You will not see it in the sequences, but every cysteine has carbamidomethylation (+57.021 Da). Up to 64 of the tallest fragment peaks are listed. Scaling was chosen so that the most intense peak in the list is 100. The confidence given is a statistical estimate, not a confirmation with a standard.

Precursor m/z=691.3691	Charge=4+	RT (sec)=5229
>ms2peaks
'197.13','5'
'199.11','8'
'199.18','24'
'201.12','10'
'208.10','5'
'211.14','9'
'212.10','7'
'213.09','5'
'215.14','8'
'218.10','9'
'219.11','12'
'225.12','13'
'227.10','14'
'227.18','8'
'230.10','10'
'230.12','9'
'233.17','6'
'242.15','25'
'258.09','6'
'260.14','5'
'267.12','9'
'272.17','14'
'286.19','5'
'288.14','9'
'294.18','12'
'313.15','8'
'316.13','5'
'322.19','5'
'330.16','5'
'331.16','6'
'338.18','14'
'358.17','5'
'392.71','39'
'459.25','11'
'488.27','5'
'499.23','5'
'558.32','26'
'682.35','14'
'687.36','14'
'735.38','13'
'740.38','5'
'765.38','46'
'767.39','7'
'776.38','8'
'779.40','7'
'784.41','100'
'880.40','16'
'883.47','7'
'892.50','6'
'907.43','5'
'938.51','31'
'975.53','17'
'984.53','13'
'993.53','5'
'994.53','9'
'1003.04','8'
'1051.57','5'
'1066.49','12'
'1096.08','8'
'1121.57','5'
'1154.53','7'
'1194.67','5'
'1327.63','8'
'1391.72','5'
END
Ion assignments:
int. VP	197.13
int. EP-28	199.11
int. TV	201.12
int. PL	211.14
int. QT-18	212.10
int. LT	215.14
b2-17	225.12
int. EP	227.10
int. QT	230.12
b2	242.15
int. TW-28	260.14
int. TW	288.14
int. WE	316.13
y2	322.19
int. TGAT	331.16
y6^2	392.71
y3	459.25
y4	558.32
int. PLGREE	682.35
y5	687.36
b7-18	740.38
y6-17	767.39
b14-17^2	776.38
y6	784.41
y16^2	938.51
y8	984.53
y17^2	1003.04
y18^2	1096.08
y10	1194.67
Suggested sequence: IQTGATWEPLGREEPLTVPEVHFR (prob. 99%)
Modified residues: none; Molecular formula: C125H192N34O37; Theoretical neutral mass: 2761.4188 Da; Precursor error: +10.3 ppm; Share of listed intensity explained: 56%; Specificity: one end was not made by the enzyme

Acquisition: The study covers Candidatus Kuenenia stuttgartensis and Candidatus Brocadia sapporoensis. Experimental condition: material: enrichment culture biomass. Cleaved with trypsin. Tandem mass spectra were obtained on Q Exactive by means of HCD fragmentation.